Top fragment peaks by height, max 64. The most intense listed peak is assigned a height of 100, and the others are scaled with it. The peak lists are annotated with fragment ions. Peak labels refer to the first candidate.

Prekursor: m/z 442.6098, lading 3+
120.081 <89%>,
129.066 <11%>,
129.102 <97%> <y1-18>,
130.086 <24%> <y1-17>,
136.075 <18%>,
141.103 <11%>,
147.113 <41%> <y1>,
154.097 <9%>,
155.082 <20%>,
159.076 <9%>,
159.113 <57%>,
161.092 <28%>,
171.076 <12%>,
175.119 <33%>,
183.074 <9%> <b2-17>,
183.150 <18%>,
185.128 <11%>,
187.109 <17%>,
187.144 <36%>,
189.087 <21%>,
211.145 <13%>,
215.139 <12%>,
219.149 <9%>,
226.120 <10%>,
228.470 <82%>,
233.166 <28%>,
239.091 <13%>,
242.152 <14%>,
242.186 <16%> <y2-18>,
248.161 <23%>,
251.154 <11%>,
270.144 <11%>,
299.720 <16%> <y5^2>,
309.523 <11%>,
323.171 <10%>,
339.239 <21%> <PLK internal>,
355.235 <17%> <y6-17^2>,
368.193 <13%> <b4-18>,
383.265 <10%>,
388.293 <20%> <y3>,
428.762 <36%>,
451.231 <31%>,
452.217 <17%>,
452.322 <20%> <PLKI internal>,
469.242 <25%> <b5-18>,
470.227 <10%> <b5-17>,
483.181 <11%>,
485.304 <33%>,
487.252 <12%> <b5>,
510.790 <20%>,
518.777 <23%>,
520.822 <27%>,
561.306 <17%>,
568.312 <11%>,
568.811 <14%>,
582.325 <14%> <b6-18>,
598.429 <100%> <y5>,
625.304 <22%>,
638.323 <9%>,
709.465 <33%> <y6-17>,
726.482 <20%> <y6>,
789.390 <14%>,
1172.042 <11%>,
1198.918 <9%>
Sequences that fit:
* QASVTLQPLKIK: 90%
Mods: none
Monoisotopic mass: 1324.8078 Da
Precursor mass error: -0.2 ppm
Intensity explained: 35%
Cleavages seen: 5 of 11
Protein: Ribonuclease P protein subunit p38 (RPP38, P78345)
Location: 251-262
Protein's organism: Homo sapiens
Stretches of unproven order: Q1-T5, P8-L9, K10-I11

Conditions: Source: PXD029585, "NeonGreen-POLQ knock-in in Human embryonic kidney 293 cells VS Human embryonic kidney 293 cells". The biological source of the sample is Homo sapiens. Pull-down of endogenously NeonGreen-tagged DNA polymerase theta (Polθ) from nuclear extracts of HEK-293T knock-in cells to identify its binding partners, compared with the same beads incubated in extracts of untagged parental HEK cells. The study addresses how Polθ repairs DNA double-strand breaks in mitosis and interacts with homologous recombination proteins; three independent experiments were analysed. Recorded for this sample: strain: HEK-293T; material: nuclear extract; extract: mNeonGreen-Trap immunoprecipitation. Enzymatic digestion was performed using trypsin. For these measurements the instrument was Orbitrap Exploris 480 and fragmentation was done by HCD.